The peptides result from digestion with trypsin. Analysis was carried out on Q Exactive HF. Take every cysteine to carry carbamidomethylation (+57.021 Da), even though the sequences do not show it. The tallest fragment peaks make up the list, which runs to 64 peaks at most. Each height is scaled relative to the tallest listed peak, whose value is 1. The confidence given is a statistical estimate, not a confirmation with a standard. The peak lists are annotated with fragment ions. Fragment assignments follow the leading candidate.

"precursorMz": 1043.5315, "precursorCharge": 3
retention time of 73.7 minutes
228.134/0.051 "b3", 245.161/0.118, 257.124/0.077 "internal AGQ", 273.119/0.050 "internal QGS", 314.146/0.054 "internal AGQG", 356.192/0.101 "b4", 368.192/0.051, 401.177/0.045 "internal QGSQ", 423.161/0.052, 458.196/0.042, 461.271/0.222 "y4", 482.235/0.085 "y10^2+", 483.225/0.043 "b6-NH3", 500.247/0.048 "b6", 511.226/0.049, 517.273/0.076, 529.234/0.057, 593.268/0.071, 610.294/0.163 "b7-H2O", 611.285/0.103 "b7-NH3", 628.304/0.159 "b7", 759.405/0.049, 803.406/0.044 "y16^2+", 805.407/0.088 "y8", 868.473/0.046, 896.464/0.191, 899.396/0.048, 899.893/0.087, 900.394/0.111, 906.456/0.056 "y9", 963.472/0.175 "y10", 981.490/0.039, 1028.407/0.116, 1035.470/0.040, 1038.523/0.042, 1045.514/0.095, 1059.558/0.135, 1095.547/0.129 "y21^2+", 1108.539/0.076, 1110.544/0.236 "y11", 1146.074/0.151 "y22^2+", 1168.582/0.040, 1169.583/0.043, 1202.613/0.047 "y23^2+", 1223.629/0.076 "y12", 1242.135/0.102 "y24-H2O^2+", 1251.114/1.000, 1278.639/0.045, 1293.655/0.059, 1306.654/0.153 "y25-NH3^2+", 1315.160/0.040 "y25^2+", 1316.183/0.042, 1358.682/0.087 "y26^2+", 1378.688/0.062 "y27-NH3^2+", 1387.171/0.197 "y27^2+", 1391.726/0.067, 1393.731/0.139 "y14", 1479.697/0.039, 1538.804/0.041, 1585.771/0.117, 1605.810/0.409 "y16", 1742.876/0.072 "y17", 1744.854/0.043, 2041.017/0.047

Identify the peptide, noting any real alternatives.
VAGQGSQPLTTAQFHPDGLIFGTGTADSQVK
ID confidence: 99%

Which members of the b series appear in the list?
b3, b4, b6 and b7.

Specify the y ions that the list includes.
y4, y8, y9, y10, y11, y12, y14, y16, y17, y21, y22, y23, y25, y26 and y27.